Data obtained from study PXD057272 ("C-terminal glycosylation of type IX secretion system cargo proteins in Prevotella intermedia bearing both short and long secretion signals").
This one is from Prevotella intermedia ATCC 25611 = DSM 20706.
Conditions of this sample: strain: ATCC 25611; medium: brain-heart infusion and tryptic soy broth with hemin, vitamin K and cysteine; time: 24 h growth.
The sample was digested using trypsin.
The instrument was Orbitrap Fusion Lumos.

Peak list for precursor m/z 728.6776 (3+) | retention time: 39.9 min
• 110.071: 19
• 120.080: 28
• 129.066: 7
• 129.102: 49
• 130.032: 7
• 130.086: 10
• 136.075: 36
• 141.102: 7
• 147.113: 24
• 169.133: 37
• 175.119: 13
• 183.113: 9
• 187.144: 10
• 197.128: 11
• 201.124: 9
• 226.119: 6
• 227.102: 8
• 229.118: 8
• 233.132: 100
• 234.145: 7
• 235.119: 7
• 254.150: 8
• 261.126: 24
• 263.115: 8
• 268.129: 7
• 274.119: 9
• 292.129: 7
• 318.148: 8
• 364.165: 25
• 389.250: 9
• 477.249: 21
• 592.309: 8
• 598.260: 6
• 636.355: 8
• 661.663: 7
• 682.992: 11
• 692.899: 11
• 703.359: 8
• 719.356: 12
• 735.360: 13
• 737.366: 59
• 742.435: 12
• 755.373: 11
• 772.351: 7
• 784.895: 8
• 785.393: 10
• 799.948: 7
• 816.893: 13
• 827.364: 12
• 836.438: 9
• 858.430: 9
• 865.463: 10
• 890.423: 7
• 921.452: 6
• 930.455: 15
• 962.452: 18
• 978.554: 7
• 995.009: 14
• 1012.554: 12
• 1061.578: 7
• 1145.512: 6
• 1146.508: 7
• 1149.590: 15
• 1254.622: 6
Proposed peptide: M[+15.9949]IGSFYSQEM[+31.9898]LKPFIGC[+57.0215]K (prob. 0.90)
Elemental formula: C97H150N22O29S3
Calculated mass: 2183.0101 Da
Precursor mass error: +0.4 ppm
Explained intensity: 47%
Bonds covered: 9 of 17
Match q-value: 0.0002
Observed mass: 2183.011 Da
Explained peaks: 233.132 (a2), 129.102 (y1-H2O), 136.075 (imm(Y)), 120.080 (imm(F)), 364.165 (y3), 261.126 (b2), 147.113 (y1), 477.249 (y4), 962.452 (y16²⁺), 735.360 (y12²⁺), 816.893 (y13²⁺), 197.128 (b2-CH4SO), 130.086 (y1-NH3), 274.119 (GSF-H2O internal), 254.150 (b3-CH4SO), 318.148 (b3), 292.129 (GSF internal), 890.423 (y14²⁺), 772.351 (b13-NH3²⁺), 1254.622 (y10)